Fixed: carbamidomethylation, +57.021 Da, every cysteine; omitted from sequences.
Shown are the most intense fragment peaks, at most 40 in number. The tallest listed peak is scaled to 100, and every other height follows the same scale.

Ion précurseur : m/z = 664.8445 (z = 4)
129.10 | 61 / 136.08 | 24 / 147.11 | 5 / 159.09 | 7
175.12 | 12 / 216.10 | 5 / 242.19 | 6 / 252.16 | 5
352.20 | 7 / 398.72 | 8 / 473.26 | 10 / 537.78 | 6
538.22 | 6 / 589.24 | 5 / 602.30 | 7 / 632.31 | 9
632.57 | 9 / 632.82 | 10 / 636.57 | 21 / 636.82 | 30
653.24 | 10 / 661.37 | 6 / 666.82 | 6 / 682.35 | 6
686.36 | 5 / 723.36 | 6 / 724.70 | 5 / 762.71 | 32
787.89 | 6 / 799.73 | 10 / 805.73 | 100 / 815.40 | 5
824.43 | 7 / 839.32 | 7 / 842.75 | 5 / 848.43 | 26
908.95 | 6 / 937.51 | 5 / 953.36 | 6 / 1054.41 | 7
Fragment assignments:
y1 +R: 175.12
y4(2+) +RTA: 252.16
y6(2+) +AE: 352.20
y8(2+) +LE: 473.26
y9(2+) +E: 537.78
y10(2+) +E: 602.30
y11(2+) +E: 666.82
y12(2+) +L: 723.36
y13(2+) +E: 787.89
y15(2+) +IE: 908.95
y18(3+) +QAR: 724.70
y19(3+) +N: 762.71
y20(3+) +E: 805.73
y21(3+) +K: 848.43
y21(4+): 636.57
b2 +LK: 242.19
y6-NH3: 686.36
y7-NH3: 815.40
y21(4+) M+1: 636.82
Match: LKENQARIEELEEELEAERTAR (high)
PTMs: none | Chemical formula: C110H186N34O42 | Matched intensity: 58% | Protein match: Myosin-6 (MYH6, P13533) | Species: Homo sapiens | Measured neutral mass: 2655.349 Da

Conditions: Sampled organism(s): Homo sapiens. Conditions of this sample: clinical group: histologically normal; time: fetal; material: heart; extract: basic reversed-phase peptide fractionation; method: basic reversed-phase fractionation, LTQ Orbitrap Elite; fraction: 04. The protease used was trypsin. The technique used to fragment the peptides was HCD.